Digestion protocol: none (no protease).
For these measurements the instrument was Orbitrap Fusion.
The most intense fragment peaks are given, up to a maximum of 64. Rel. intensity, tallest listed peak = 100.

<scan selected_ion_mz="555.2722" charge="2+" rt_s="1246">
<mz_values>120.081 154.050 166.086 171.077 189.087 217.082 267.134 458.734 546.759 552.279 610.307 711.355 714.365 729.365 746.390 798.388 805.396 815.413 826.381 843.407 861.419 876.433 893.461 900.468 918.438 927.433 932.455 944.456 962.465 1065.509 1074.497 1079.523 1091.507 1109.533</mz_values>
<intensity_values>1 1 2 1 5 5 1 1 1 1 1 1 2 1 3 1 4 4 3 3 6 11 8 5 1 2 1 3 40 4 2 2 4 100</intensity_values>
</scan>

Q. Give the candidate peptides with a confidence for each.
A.
* SEANRRETF	0.99

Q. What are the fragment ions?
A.
1109.533: precursor
876.433: y(7)-NH3
893.461: y(7)
217.082: b(2)
189.087: a(2)
815.413: a(7)
805.396: y(6)-NH3
843.407: b(7)
944.456: b(8)
826.381: b(7)-NH3
927.433: b(8)-NH3
714.365: b(6)
166.086: y(1)
120.081: immonium F
546.759: precursor-NH3++
552.279: y(4)
267.134: y(2)

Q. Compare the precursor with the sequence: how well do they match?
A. Calculation gives m/z 555.2703, hence an error of +3.3 ppm.

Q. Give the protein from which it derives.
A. Dual E2 ubiquitin-conjugating enzyme/E3 ubiquitin-protein ligase BIRC6 (BIRC6, Q9NR09), residues 285 to 293.

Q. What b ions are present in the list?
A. b2, b6, b7 and b8.

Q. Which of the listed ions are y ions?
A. y1, y2, y4 and y7.